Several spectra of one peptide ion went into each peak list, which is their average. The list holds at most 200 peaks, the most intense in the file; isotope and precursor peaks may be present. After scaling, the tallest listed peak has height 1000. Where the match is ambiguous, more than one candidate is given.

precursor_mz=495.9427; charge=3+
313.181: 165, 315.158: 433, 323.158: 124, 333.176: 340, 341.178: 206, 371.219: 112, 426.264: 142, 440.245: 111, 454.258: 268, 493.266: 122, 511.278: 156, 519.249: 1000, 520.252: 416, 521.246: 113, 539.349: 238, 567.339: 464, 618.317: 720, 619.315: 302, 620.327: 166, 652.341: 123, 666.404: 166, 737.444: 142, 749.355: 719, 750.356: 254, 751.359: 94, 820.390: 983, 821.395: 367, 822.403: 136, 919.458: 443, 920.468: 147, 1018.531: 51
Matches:
1) IISGPVVAMVWEGK - 99%
Elemental formula: C69H112N16O18S
Share of listed intensity explained: 87%
From protein: Nucleoside diphosphate kinase 1 (ndpk1, B4FK49)
Species: Zea mays
Stretches of unproven order: I1-G4, E12-K14
Peaks accounted for: y3-H2O+ (315.158); y3+ (333.176); internal SGPV (341.178); b4+ (371.219); y4+ (519.249); y4+ M+1 (520.252); y4+ M+2 (521.246); a6+ (539.349); b6+ (567.339); y5+ (618.317); y5+ M+1 (619.315); y5+ M+2 (620.327); b7+ (666.404); b8+ (737.444); y6+ (749.355); y6+ M+1 (750.356); y6+ M+2 (751.359); y7+ (820.390); y7+ M+1 (821.395); y7+ M+2 (822.403); y8+ (919.458); y8+ M+1 (920.468); y9+ (1018.531)

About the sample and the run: Organism: Zea mays. Fragmented using CID.